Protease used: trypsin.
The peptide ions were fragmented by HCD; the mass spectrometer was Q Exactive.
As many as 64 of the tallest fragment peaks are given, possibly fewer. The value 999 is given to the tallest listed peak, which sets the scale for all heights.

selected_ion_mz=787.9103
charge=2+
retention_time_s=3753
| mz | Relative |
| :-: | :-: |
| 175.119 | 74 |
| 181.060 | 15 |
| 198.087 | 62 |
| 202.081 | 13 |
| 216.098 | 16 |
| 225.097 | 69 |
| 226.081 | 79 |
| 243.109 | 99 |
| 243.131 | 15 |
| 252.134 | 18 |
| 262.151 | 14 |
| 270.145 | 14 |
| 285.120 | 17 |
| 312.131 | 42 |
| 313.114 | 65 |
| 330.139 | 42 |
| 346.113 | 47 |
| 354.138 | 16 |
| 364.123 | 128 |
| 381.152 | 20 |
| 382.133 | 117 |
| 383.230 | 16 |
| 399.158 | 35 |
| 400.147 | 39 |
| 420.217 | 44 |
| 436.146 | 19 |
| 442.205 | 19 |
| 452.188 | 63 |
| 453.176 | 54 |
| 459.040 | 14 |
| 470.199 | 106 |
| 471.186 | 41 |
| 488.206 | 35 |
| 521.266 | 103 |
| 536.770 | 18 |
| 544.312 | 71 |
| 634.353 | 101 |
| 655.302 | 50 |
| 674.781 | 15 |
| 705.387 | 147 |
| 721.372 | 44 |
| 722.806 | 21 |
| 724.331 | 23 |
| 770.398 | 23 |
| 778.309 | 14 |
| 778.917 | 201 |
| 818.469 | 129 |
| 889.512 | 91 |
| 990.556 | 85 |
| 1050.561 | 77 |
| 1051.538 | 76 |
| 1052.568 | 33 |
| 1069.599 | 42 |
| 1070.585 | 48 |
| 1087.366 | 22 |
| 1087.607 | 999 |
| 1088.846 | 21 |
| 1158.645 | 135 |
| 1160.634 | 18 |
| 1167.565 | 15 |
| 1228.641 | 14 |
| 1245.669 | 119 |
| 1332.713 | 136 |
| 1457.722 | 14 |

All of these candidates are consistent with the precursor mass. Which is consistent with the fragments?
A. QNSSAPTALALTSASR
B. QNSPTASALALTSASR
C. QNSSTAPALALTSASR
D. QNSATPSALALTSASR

The answer is A.

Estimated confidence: 99%
Interpreted peaks: y1 (175.119) | int. NS (202.081) | b2-H2O (225.097) | b2-NH3 (226.081) | b2 (243.109) | int. APT-H2O (252.134) | y2 (262.151) | int. APT (270.145) | b3-H2O (312.131) | b3-NH3 (313.114) | b3 (330.139) | int. PTAL (383.230) | b4-H2O (399.158) | b4-NH3 (400.147) | y4 (420.217) | b5-H2O (470.199) | b5-NH3 (471.186) | b5 (488.206) | y5 (521.266) | y11++ (544.312) | y6 (634.353) | y7 (705.387) | y8 (818.469) | y9 (889.512) | y10 (990.556) | y11-H2O (1069.599) | y11-NH3 (1070.585) | y11 (1087.607) | y12 (1158.645) | y13-NH3 (1228.641) | y13 (1245.669) | y14 (1332.713)